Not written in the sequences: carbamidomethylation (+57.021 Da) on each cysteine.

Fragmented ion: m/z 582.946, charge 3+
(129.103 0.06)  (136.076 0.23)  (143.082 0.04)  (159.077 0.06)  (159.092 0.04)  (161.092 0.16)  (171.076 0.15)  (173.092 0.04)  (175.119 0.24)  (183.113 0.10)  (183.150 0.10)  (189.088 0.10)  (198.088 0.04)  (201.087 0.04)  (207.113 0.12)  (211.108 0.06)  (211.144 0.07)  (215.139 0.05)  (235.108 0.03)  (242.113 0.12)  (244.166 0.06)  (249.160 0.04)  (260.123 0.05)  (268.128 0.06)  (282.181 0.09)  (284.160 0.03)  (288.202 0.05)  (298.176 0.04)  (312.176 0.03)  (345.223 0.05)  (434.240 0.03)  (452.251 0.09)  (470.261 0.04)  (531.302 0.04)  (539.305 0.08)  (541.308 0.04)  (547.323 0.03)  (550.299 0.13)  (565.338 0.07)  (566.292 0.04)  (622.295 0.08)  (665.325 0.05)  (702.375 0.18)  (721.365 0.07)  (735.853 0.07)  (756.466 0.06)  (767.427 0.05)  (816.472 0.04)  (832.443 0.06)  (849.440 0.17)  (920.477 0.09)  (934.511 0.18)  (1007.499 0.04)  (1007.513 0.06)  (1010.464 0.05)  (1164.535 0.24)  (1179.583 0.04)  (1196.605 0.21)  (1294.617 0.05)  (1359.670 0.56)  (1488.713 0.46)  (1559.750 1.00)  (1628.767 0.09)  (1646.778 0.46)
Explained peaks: 175.119 y1 | 312.176 y2 | 539.305 y4 | 702.375 y5 | 849.440 y6 | 920.477 y7 | 1007.499 y8 | 1179.583 y10 | 1294.617 y11 | 211.108 b2 | 268.128 b3 | 183.113 a2 | 136.076 immonium Y
Suggested sequence: [Gln->pyro-Glu]-QVGGQDATSAFYNLHR [confident]
Modified residues: cyclisation to pyroglutamate on the N-terminus | Theoretical neutral mass: 1745.8121 Da | Matched intensity: 19% | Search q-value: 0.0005 | Source protein: Cytochrome b5 heme-binding domain-containing protein (SMACR_05553, A0A8S9A050) | Protein positions: 53-68 | Species: Sordaria macrospora | Observed mass: 1745.816 Da | Stretches of unproven order: Q1-V2, G4-Q5, A7-T8, N13-L14

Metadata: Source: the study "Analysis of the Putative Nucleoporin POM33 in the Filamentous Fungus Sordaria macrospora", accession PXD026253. The origin of the sample is Sordaria macrospora. Sample details: material: mycelium; medium: biomalt maize medium (BMM), liquid; time: 3 days growth; extract: anti-TagRFP-T pulldown, in-gel tryptic digest. Protease for the digest: trypsin. Instrument: Q Exactive HF. Peaks come from MaxQuant's processed lists, in which most multiply charged fragments are given as 1+.